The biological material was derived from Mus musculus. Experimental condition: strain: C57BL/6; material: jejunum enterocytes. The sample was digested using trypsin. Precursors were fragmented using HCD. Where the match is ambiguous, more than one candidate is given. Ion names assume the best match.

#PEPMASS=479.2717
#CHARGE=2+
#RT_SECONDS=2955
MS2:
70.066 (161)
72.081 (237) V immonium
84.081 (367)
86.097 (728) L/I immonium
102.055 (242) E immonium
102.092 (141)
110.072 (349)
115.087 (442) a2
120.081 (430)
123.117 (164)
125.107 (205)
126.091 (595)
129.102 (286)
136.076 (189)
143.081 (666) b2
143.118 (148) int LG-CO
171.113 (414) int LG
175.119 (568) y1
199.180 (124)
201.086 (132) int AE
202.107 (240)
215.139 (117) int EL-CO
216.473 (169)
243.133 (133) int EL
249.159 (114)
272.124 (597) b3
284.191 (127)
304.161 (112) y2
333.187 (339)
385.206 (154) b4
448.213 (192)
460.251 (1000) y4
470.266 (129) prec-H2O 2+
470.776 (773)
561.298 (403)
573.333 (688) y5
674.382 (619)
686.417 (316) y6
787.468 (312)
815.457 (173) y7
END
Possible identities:
1. AAELLGVER - secure, 99%
Formula: C41H72N12O14; Calculated mass: 956.5291 Da; Mass error: -0.3 ppm; Bonds covered: 6 of 8; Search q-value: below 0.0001; Source protein: L-threonine aldolase (Tha1, Q6XPS7); Residues: 82-90; Taxon: Mus musculus; Precursor neutral mass: 956.529 Da; Order taken from the database: G6-V7